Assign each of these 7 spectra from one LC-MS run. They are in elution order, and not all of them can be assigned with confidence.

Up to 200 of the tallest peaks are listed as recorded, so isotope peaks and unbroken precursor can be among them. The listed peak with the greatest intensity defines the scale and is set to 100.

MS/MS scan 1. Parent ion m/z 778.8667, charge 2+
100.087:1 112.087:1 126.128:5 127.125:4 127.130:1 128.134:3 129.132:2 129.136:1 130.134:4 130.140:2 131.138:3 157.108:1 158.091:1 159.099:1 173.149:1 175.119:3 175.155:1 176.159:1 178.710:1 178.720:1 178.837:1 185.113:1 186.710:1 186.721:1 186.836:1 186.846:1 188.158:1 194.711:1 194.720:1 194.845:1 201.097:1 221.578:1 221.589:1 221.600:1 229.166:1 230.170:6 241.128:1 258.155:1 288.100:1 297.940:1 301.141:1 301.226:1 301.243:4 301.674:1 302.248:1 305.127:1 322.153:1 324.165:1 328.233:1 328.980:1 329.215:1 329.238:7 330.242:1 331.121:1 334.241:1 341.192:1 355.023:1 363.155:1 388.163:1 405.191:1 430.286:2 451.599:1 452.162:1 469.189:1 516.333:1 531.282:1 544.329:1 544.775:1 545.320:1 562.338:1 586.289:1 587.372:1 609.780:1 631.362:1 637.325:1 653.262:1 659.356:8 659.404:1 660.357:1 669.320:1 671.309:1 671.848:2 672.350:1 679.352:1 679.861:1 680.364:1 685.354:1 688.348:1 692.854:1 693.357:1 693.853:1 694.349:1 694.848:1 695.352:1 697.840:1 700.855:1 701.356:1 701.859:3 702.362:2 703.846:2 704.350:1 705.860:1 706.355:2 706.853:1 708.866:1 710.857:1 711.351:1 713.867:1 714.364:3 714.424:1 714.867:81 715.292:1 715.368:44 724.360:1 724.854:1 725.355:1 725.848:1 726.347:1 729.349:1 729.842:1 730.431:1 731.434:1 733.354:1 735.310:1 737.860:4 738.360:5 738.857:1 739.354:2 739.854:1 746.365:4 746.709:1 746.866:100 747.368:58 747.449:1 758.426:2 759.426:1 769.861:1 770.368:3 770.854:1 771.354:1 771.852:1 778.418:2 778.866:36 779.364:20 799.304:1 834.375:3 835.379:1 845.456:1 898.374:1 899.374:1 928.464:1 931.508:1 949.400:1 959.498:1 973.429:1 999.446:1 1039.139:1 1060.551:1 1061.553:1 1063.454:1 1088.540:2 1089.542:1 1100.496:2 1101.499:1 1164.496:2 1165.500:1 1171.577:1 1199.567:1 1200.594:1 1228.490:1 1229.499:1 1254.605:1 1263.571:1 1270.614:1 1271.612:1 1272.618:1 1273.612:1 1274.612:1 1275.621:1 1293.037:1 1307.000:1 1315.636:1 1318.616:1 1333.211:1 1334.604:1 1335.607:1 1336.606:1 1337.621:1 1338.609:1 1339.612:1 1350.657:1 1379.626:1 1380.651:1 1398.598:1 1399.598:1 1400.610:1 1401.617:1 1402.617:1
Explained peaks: y1 (175.119) | y2 (322.153) | y3 (469.189) | y6 (799.304) | y7 (898.374) | y10 (1228.490) | b1 (329.238) | b2 (430.286) | b3 (544.329) | b4 (659.356) | b5 (758.426) | b6 (845.456) | b7 (959.498) | b8 (1088.540) | y1-H2O (157.108) | y1-NH3 (158.091) | y2-CH4SO (258.155) | y2-NH3 (305.127) | y3-CH4SO (405.191) | y3-NH3 (452.162) | y6-CH4SO (735.310) | y7-CH4SO (834.375) | y8-CH4SO (949.400) | y10-CH4SO (1164.496) | b9-CH4SO (1171.577) | b10-CH4SO (1318.616) | a1 (301.243) | a3 (516.333) | a4 (631.362) | a5 (730.431) | a7 (931.508) | a8 (1060.551) | parent-CH4SO^2 (746.866) | parent-H2O^2 (769.861) | parent^2 (778.866) | imm(R-NH3) (112.087) | whole tag (230.170) | reporter ion (126.128) | reporter ion (127.125) | reporter ion (127.130) | reporter ion (128.134) | reporter ion (129.132) | reporter ion (129.136) | reporter ion (130.134) | reporter ion (130.140) | reporter ion (131.138) | a1 13C (302.248) | b1 13C (330.242) | b4 13C (660.357) | a5 13C (731.434) | parent-CH4SO^2 13C (747.368) | b5 13C (759.426) | parent^2 13C (779.364) | y7-CH4SO 13C (835.379) | y7 13C (899.374) | a8 13C (1061.553) | b8 13C (1089.542) | y10-CH4SO 13C (1165.500) | y10 13C (1229.499)
Leading candidate: [+229.1629]-VTNDVSNEM[+15.9949]M[+15.9949]R 90%

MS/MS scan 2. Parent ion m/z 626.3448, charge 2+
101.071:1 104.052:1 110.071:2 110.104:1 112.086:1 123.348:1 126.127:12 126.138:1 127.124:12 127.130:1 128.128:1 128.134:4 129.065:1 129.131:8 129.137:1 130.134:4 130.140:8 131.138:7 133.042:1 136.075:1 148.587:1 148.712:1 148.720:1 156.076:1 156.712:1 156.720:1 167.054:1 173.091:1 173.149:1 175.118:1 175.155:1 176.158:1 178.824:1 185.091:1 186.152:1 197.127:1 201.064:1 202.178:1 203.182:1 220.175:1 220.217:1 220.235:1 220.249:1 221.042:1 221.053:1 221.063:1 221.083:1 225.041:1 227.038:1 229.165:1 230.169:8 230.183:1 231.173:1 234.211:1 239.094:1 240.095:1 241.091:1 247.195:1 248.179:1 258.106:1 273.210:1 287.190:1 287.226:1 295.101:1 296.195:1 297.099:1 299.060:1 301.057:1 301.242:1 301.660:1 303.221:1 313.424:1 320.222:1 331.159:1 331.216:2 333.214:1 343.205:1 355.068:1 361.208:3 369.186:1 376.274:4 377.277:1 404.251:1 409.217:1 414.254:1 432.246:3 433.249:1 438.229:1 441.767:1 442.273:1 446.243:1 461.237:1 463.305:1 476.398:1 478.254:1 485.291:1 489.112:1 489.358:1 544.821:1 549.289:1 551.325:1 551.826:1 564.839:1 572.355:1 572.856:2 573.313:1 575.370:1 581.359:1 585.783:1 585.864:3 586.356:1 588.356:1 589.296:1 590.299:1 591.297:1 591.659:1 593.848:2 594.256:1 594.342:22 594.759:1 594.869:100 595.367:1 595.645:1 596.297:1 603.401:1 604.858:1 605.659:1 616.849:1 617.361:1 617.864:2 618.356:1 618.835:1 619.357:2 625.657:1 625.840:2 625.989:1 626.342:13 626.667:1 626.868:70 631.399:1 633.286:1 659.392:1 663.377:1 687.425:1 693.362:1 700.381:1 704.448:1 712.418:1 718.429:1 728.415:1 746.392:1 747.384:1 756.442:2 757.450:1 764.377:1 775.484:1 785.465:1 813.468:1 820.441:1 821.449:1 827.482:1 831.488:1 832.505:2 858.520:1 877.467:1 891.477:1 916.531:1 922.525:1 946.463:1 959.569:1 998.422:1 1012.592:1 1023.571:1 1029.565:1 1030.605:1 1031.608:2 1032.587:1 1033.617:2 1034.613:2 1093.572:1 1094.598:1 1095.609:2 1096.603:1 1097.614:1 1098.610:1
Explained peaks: y1 (376.274) | y5 (820.441) | y6 (891.477) | y6^2 (446.243) | b1 (361.208) | b2 (432.246) | b5 (747.384) | y3-CH4SO (588.356) | y4-CH4SO (659.392) | y5-CH4SO (756.442) | y6-CH4SO (827.482) | a1 (333.214) | a2 (404.251) | parent^2 (626.342) | imm(M) (104.052) | whole tag (230.169) | reporter ion (126.127) | reporter ion (127.124) | reporter ion (127.130) | reporter ion (128.128) | reporter ion (128.134) | reporter ion (129.131) | reporter ion (129.137) | reporter ion (130.134) | reporter ion (130.140) | reporter ion (131.138) | whole tag 13C (231.173) | y1 13C (377.277) | b2 13C (433.249) | y5-CH4SO 13C (757.450) | y5 13C (821.449)
Leading candidate: [+229.1629]-MAPAM[+15.9949]EK[+229.1629] 90%
Probable second peptide in the scan: [+229.1629]-TM[+15.9949]ATNLK[+229.1629], charge 2, m/z 626.87; its peaks: b2 (478.254) | y2 (489.358) | b3 (549.289) | y3 (603.401) | y4 (704.448) | b5 (764.377) | y5 (775.484) | b6 (877.467) | y6 (922.525)

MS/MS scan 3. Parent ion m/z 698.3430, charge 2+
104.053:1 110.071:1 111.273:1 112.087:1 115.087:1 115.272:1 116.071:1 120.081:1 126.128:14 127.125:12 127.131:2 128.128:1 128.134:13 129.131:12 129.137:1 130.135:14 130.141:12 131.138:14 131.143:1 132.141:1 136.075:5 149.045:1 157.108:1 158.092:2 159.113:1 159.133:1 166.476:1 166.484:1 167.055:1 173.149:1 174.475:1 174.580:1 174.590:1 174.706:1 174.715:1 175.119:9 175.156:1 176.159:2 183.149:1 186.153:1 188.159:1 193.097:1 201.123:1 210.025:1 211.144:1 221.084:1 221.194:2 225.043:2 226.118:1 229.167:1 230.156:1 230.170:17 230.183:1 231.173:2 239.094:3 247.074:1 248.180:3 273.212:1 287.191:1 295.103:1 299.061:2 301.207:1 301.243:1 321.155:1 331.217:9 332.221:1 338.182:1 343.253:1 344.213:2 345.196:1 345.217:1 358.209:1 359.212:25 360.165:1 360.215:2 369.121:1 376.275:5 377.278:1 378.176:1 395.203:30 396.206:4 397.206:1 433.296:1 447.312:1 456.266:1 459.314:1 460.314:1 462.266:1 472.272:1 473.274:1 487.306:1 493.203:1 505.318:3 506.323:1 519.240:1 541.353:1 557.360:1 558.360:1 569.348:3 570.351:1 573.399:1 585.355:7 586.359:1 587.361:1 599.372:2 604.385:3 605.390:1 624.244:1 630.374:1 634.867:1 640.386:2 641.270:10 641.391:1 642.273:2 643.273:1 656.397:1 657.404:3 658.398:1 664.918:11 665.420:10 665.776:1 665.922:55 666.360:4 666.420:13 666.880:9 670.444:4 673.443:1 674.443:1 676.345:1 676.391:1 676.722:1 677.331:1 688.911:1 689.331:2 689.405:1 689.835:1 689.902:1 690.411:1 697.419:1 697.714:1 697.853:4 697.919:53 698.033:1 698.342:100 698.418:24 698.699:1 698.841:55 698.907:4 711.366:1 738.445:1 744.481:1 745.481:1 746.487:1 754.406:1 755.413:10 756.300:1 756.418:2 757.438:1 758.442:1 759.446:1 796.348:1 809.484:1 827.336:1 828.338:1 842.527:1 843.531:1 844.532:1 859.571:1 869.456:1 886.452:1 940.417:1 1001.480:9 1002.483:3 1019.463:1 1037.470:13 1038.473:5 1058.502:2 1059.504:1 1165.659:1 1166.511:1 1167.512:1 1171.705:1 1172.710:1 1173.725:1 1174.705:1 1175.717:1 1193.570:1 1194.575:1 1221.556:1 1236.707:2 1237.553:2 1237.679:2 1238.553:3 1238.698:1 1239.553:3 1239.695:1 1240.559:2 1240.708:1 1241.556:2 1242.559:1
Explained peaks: y1 (175.119) | y2 (338.182) | y3 (395.203) | y5 (641.270) | y6 (756.300) | y7 (827.336) | y8 (940.417) | y9 (1037.470) | y9^2 (519.240) | b1 (359.212) | b2 (456.266) | b3 (569.348) | b4 (640.386) | b5 (755.413) | b6 (886.452) | b7 (1001.480) | b8 (1058.502) | b9 (1221.556) | y1-H2O (157.108) | y1-NH3 (158.092) | y2-NH3 (321.155) | y3-NH3 (378.176) | y4-NH3 (493.203) | y5-NH3 (624.244) | y9-H2O (1019.463) | a1 (331.217) | a3 (541.353) | a9 (1193.570) | parent-H2O^2 (689.331) | parent^2 (698.342) | internal PI-CO (183.149) | internal PI (211.144) | internal DM (247.074) | internal PIAD (397.206) | internal PIADMD (643.273) | imm(M) (104.053) | imm(R-NH3) (112.087) | imm(Y) (136.075) | whole tag (230.170) | reporter ion (126.128) | reporter ion (127.125) | reporter ion (127.131) | reporter ion (128.128) | reporter ion (128.134) | reporter ion (129.131) | reporter ion (129.137) | reporter ion (130.135) | reporter ion (130.141) | reporter ion (131.138) | reporter ion (131.143) | reporter ion 13C (132.141) | whole tag 13C (231.173) | a1 13C (332.221) | b1 13C (360.215) | y3 13C (396.206) | b3 13C (570.351) | b4 13C (641.391) | y5 13C (642.273) | parent-H2O^2 13C (689.835) | parent^2 13C (698.841) | b5 13C (756.418) | y7 13C (828.338) | b7 13C (1002.483) | y9 13C (1038.473) | b8 13C (1059.504) | a9 13C (1194.575)
Leading candidate: [+229.1629]-EPIADMDGYR 99%

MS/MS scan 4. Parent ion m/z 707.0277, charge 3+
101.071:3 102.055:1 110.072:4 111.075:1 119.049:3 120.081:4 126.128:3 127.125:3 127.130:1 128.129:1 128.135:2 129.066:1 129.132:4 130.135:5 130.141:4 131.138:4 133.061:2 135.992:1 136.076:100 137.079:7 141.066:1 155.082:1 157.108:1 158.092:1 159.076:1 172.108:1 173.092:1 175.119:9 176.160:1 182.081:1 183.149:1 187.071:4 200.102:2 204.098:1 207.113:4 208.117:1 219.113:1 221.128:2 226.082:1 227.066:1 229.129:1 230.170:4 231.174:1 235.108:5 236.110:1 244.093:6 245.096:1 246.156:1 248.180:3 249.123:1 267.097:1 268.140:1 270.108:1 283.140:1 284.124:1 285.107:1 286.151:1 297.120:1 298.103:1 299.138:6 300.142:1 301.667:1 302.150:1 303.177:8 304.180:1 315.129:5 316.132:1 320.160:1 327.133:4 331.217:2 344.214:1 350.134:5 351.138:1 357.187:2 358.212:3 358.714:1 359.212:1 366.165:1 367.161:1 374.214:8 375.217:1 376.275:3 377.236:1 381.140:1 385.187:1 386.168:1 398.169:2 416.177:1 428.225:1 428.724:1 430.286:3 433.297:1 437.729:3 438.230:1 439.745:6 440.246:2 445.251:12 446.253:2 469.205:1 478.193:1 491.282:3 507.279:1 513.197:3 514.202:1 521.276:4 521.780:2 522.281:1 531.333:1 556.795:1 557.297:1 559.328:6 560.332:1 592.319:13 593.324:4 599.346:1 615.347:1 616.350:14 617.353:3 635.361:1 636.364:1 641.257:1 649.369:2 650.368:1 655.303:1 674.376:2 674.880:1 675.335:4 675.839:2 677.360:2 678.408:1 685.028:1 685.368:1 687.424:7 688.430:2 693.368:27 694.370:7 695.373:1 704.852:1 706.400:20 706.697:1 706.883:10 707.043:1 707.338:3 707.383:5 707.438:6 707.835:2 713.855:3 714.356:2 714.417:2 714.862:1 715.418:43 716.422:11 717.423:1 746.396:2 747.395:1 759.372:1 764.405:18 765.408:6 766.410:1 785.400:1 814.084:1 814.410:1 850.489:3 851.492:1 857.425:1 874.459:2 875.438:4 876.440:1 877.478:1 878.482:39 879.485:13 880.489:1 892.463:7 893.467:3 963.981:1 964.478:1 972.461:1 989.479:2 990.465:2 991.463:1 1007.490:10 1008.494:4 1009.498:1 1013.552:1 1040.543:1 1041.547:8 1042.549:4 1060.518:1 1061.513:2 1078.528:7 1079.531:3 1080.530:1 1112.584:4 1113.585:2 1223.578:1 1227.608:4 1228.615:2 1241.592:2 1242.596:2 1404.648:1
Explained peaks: y1 (175.119) | y2 (246.156) | y3 (303.177) | y4 (374.214) | y5 (445.251) | y6 (592.319) | y7 (693.368) | y8 (764.405) | y9 (892.463) | y10 (1007.490) | y11 (1078.528) | y12 (1241.592) | y13 (1404.648) | b1 (331.217) | b2 (430.286) | b3 (559.328) | b4 (616.350) | b5 (715.418) | b6 (878.482) | b7 (1041.547) | b8 (1112.584) | b9 (1227.608) | y1-H2O (157.108) | y1-NH3 (158.092) | y2-NH3 (229.129) | y3-NH3 (286.151) | y4-NH3 (357.187) | y5-NH3 (428.225) | y8-H2O (746.396) | y9-H2O (874.459) | y9-NH3 (875.438) | y9-H2O^2 (437.729) | y10-H2O (989.479) | y10-NH3 (990.465) | y11-H2O (1060.518) | y12-H2O (1223.578) | a3 (531.333) | a5 (687.424) | a6 (850.489) | a7 (1013.552) | internal AG (129.066) | internal AT-H2O (155.082) | internal EG-CO (159.076) | internal QA-CO (172.108) | internal AT (173.092) | internal EG (187.071) | internal QA (200.102) | internal YA-CO (207.113) | internal FA (219.113) | internal TF-CO (221.128) | internal YA (235.108) | internal DQ (244.093) | internal TF (249.123) | internal YY-CO (299.138) | internal ADQ (315.129) | internal GVY (320.160) | internal YY (327.133) | internal YAD (350.134) | internal ADQA (386.168) | internal YYA (398.169) | internal DQAT (416.177) | internal YADQ (478.193) | internal YYAD (513.197) | imm(Q) (101.071) | imm(E) (102.055) | imm(F) (120.081) | imm(Y) (136.076) | whole tag (230.170) | reporter ion (126.128) | reporter ion (127.125) | reporter ion (127.130) | reporter ion (128.129) | reporter ion (128.135) | reporter ion (129.132) | reporter ion (130.135) | reporter ion (130.141) | reporter ion (131.138) | imm(Y) 13C (137.079) | internal YA-CO 13C (208.117) | whole tag 13C (231.174) | internal YA 13C (236.110) | internal DQ 13C (245.096) | internal YY-CO 13C (300.142) | y3 13C (304.180) | internal ADQ 13C (316.132) | internal YAD 13C (351.138) | y4 13C (375.217) | y9-H2O^2 13C (438.230) | y5 13C (446.253) | internal YYAD 13C (514.202) | b3 13C (560.332) | y6 13C (593.324) | b4 13C (617.353) | a5 13C (688.430) | y7 13C (694.370) | y7 13C2 (695.373) | b5 13C (716.422) | b5 13C2 (717.423) | y8-H2O 13C (747.395) | y8 13C (765.408) | y8 13C2 (766.410) | a6 13C (851.492) | y9-NH3 13C (876.440) | b6 13C (879.485) | b6 13C2 (880.489) | y9 13C (893.467) | y10-NH3 13C (991.463) | y10 13C (1008.494) | y10 13C2 (1009.498) | b7 13C (1042.549) | y11-H2O 13C (1061.513) | y11 13C (1079.531) | y11 13C2 (1080.530) | b8 13C (1113.585) | b9 13C (1228.615) | y12 13C (1242.596)
Leading candidate: [+229.1629]-TVEGVYYADQATFAAGAR 99%

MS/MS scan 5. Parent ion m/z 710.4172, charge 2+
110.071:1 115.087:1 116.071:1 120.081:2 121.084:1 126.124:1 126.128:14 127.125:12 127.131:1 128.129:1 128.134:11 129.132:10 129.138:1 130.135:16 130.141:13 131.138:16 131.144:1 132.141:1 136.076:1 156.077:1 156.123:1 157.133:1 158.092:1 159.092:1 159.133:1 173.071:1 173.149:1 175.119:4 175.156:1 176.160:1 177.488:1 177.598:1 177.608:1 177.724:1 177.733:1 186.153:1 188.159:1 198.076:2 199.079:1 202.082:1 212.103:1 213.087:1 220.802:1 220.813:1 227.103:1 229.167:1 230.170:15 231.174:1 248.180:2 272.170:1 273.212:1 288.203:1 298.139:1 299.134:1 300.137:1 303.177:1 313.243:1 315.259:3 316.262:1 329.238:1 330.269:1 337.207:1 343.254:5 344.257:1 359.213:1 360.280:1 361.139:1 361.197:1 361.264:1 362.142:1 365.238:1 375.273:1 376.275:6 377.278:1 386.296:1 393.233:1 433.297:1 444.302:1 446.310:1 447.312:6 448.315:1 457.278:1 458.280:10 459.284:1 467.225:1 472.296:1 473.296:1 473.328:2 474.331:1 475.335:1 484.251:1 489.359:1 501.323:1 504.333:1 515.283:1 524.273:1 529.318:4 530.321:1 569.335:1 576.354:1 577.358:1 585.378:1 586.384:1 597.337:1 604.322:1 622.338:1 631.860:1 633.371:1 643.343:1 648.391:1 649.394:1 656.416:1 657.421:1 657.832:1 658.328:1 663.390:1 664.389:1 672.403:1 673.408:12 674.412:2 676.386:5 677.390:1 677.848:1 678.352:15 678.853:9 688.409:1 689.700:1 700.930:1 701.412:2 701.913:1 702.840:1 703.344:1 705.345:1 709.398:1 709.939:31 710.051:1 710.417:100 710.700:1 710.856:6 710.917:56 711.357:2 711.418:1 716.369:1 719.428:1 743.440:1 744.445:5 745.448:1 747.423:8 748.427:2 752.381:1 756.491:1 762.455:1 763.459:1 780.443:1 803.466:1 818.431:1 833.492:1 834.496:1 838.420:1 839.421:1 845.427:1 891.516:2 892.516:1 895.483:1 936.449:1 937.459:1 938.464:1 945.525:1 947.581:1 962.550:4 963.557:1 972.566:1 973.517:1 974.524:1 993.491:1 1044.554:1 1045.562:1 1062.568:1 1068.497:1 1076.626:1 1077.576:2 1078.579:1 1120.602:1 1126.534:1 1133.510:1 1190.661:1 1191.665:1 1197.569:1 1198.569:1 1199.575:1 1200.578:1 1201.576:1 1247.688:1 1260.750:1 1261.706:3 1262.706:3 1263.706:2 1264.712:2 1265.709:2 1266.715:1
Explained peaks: y1 (376.275) | y2 (447.312) | y3 (576.354) | y4 (673.408) | y4^2 (337.207) | y5 (744.445) | y6 (891.516) | y7 (962.550) | y8 (1077.576) | b1 (343.254) | b2 (458.280) | b3 (529.318) | b4 (676.386) | b5 (747.423) | b7 (973.517) | b8 (1044.554) | y7-NH3 (945.525) | a1 (315.259) | a3 (501.323) | a4 (648.391) | a5 (719.428) | parent-H2O^2 (701.412) | parent^2 (710.417) | internal PE (227.103) | internal APE (298.139) | imm(F) (120.081) | whole tag (230.170) | reporter ion (126.124) | reporter ion (126.128) | reporter ion (127.125) | reporter ion (127.131) | reporter ion (128.129) | reporter ion (128.134) | reporter ion (129.132) | reporter ion (129.138) | reporter ion (130.135) | reporter ion (130.141) | reporter ion (131.138) | reporter ion (131.144) | imm(F) 13C (121.084) | reporter ion 13C (132.141) | whole tag 13C (231.174) | a1 13C (316.262) | b1 13C (344.257) | y1 13C (377.278) | y2 13C (448.315) | b2 13C (459.284) | b3 13C (530.321) | y3 13C (577.358) | a4 13C (649.394) | y4 13C (674.412) | b4 13C (677.390) | parent-H2O^2 13C (701.913) | parent^2 13C (710.917) | parent^2 13C2 (711.418) | y5 13C (745.448) | b5 13C (748.427) | y6 13C (892.516) | y7 13C (963.557) | b7 13C (974.524) | b8 13C (1045.562) | y8 13C (1078.579)
Leading candidate: [+229.1629]-LDAFAPEAK[+229.1629] 99%
Probable second peptide in the scan: [+229.1629]-LELAVSEAK[+229.1629], charge 2, m/z 709.44; its peaks: b2 (472.296) | b3 (585.378) | b4 (656.416) | y4 (663.390) | y5 (762.455) | y6 (833.492)

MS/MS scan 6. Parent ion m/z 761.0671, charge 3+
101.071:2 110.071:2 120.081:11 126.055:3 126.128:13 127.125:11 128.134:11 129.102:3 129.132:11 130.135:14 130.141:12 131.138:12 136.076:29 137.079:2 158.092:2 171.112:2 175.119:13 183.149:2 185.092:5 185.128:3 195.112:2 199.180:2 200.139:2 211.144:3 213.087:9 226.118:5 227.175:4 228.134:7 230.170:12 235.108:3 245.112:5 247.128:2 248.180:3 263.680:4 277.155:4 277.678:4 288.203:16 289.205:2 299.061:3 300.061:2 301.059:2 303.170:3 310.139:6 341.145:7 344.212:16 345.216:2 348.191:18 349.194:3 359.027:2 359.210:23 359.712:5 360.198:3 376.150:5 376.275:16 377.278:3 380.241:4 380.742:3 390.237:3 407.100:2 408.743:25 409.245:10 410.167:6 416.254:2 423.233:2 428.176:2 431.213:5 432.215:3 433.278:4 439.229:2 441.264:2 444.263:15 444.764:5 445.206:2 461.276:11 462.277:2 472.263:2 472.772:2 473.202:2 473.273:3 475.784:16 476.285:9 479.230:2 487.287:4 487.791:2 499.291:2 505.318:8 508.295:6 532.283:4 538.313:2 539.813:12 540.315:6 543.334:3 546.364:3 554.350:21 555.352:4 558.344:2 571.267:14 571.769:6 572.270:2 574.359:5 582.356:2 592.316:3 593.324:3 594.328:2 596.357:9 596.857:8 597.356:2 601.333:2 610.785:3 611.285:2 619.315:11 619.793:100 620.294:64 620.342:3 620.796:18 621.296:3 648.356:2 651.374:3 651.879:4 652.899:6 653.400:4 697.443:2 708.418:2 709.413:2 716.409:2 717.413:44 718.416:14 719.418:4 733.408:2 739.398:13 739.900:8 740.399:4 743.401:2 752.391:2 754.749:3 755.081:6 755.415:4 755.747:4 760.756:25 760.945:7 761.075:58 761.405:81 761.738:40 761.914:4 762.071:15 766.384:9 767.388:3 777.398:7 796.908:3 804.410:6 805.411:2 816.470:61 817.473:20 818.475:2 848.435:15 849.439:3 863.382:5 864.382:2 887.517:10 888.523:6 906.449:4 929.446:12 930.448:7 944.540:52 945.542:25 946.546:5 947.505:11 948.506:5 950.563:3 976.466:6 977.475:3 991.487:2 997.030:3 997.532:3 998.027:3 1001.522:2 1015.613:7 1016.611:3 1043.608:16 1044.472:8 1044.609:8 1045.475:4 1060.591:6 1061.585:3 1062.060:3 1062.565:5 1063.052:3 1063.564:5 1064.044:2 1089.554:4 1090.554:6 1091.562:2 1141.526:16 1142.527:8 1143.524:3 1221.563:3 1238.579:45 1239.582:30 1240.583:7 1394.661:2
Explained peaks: y1 (175.119) | y3 (360.198) | y5 (532.283) | y6 (619.315) | y7 (766.384) | y8 (929.446) | y9 (1044.472) | y10 (1141.526) | y10^2 (571.267) | y11 (1238.579) | y11^2 (619.793) | y13 (1394.661) | b1 (344.212) | b2 (441.264) | b3 (554.350) | b4 (717.413) | b6 (887.517) | b7 (944.540) | b8 (1043.608) | y1-NH3 (158.092) | y11-NH3 (1221.563) | y11-H2O^2 (610.785) | a8 (1015.613) | internal VA (171.112) | internal PL-CO (183.149) | internal PD-CO (185.092) | internal PP (195.112) | internal PL (211.144) | internal PD (213.087) | internal VAG (228.134) | internal FS (235.108) | internal LY (277.155) | internal PPD (310.139) | internal PDY (376.150) | internal PPDY (473.202) | internal PLYV (473.273) | internal PLYVAG (601.333) | imm(Q) (101.071) | imm(F) (120.081) | imm(Y) (136.076) | whole tag (230.170) | reporter ion (126.128) | reporter ion (127.125) | reporter ion (128.134) | reporter ion (129.132) | reporter ion (130.135) | reporter ion (130.141) | reporter ion (131.138) | imm(Y) 13C (137.079) | b1 13C (345.216) | b3 13C (555.352) | y10^2 13C (571.769) | y10^2 13C2 (572.270) | y11-H2O^2 13C (611.285) | y11^2 13C (620.294) | y11^2 13C2 (620.796) | y11^2 13C3 (621.296) | b4 13C (718.416) | b4 13C2 (719.418) | y7 13C (767.388) | b6 13C (888.523) | y8 13C (930.448) | b7 13C (945.542) | b7 13C2 (946.546) | a8 13C (1016.611) | b8 13C (1044.609) | y9 13C (1045.475) | y10 13C (1142.527) | y10 13C2 (1143.524) | y11 13C (1239.582) | y11 13C2 (1240.583)
Leading candidate: [+229.1629]-NPLYVAGVPPDYFSATGQR 99%
Probable second peptide in the scan: [+229.1629]-RPVVPGDQLILNC[+57.0215]WDIR, charge 3, m/z 760.76; its peaks: y2 (288.203) | y6 (863.382) | b7 (950.563) | y7 (976.466) | y8 (1089.554)

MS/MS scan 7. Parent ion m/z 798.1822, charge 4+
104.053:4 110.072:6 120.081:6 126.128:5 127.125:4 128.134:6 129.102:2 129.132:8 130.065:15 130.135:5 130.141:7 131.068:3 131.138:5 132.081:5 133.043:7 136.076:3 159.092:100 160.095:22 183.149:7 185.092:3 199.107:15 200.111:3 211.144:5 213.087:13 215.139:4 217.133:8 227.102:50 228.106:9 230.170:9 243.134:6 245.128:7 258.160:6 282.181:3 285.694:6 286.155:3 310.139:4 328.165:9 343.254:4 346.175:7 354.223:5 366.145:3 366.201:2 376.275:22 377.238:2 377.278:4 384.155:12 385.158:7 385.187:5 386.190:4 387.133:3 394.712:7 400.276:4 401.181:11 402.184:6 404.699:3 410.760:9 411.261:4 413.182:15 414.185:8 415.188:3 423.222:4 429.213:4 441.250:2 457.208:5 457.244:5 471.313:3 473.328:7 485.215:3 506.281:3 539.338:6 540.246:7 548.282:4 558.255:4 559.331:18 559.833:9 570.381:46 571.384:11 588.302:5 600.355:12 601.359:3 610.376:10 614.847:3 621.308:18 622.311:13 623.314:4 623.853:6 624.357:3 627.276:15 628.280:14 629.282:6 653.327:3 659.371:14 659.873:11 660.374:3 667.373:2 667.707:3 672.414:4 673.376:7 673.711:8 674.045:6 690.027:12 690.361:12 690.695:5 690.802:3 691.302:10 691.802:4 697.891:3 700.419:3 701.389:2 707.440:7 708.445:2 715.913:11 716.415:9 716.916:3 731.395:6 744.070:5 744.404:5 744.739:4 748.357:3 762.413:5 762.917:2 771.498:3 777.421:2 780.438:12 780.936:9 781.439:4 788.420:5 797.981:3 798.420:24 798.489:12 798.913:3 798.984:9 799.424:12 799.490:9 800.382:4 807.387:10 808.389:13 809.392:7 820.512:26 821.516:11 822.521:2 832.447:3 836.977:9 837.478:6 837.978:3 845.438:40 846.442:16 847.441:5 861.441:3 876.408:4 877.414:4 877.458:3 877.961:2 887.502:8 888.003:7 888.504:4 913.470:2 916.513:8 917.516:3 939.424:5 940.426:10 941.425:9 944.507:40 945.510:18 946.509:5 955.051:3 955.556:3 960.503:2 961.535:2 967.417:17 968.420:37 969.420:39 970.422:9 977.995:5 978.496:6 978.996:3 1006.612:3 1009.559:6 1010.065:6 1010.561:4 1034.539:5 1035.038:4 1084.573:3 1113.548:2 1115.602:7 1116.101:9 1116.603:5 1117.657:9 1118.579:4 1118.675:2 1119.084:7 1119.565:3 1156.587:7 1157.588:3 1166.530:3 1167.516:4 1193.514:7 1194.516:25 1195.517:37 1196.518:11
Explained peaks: y1 (376.275) | y2 (473.328) | y3 (570.381) | y3^2 (285.694) | y4 (707.440) | y4^2 (354.223) | y8 (1117.657) | y8^2 (559.331) | y9^2 (623.853) | y10^2 (659.371) | y11^2 (715.913) | y12^2 (780.438) | y13^2 (836.977) | y14^2 (887.502) | b2 (400.276) | b3 (471.313) | b4 (600.355) | b5 (731.395) | b6 (788.420) | b7 (845.438) | b8 (944.507) | b10 (1156.587) | y9-H2O^2 (614.847) | a8 (916.513) | internal PEALH (548.282) | imm(M) (104.053) | imm(H) (110.072) | imm(F) (120.081) | whole tag (230.170) | reporter ion (126.128) | reporter ion (127.125) | reporter ion (128.134) | reporter ion (129.132) | reporter ion (130.135) | reporter ion (130.141) | reporter ion (131.138) | y1 13C (377.278) | y8^2 13C (559.833) | y3 13C (571.384) | b4 13C (601.359) | y9^2 13C (624.357) | y10^2 13C (659.873) | y10^2 13C2 (660.374) | y4 13C (708.445) | y11^2 13C (716.415) | y11^2 13C2 (716.916) | y12^2 13C (780.936) | y12^2 13C2 (781.439) | y13^2 13C (837.478) | y13^2 13C2 (837.978) | b7 13C (846.442) | b7 13C2 (847.441) | y14^2 13C (888.003) | y14^2 13C2 (888.504) | a8 13C (917.516) | b8 13C (945.510) | b8 13C2 (946.509) | b10 13C (1157.588)
Leading candidate: [+229.1629]-AVAEMGGVPDP[+15.9949]FTLELAEPEALHPPK[+229.1629] 65%; or [+229.1629]-AVAEMGGVP[+15.9949]DPFTLELAEPEALHPPK[+229.1629] 30%
Same sequence; the site is what is uncertain.

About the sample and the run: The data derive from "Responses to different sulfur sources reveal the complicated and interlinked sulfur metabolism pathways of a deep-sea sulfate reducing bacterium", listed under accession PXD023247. Origin (species): Oceanidesulfovibrio marinus. Sample conditions: run type: fraction series; strain: CS1; material: cells. Proteolysis: trypsin. Fragmentation was carried out by HCD, with Q Exactive Plus as the instrument.